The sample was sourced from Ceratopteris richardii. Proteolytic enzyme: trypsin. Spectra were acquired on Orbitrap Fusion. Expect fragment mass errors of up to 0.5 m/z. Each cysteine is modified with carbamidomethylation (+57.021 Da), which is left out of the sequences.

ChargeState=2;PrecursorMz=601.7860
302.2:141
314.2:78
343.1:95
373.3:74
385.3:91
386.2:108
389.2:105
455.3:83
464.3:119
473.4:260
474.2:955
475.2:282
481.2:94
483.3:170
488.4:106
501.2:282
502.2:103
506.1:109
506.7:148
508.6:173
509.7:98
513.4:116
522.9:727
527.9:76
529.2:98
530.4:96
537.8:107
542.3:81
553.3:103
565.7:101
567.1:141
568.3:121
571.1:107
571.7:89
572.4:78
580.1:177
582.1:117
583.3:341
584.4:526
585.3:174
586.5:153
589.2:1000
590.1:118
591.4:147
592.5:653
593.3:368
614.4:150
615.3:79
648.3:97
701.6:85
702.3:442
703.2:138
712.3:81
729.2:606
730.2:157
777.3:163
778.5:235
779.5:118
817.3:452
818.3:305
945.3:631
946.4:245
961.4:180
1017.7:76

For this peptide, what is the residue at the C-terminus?
Residue: arginine (R).

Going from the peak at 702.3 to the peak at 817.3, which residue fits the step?
Gap 115.0: aspartate (D), residue mass 115.0.

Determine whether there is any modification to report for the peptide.
Modifications to report: none.

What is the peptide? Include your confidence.
SAVQDLDPSDR
Posterior probability: 99%
Alternative assignments: none found

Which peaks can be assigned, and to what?
386.2 b4+ | 473.4 y8++ | 474.2 y4+ | 475.2 y4+ isotope | 483.3 b5-H2O+ | 501.2 b5+ | 502.2 b5+ isotope | 522.9 y9++ | 589.2 y5+ | 590.1 y5+ isotope | 592.5 prec-H2O++ | 614.4 b6+ | 615.3 b6+ isotope | 702.3 y6+ | 703.2 y6+ isotope | 712.3 b7-NH3+ | 729.2 b7+ | 730.2 b7+ isotope | 817.3 y7+ | 818.3 y7+ isotope | 945.3 y8+ | 946.4 y8+ isotope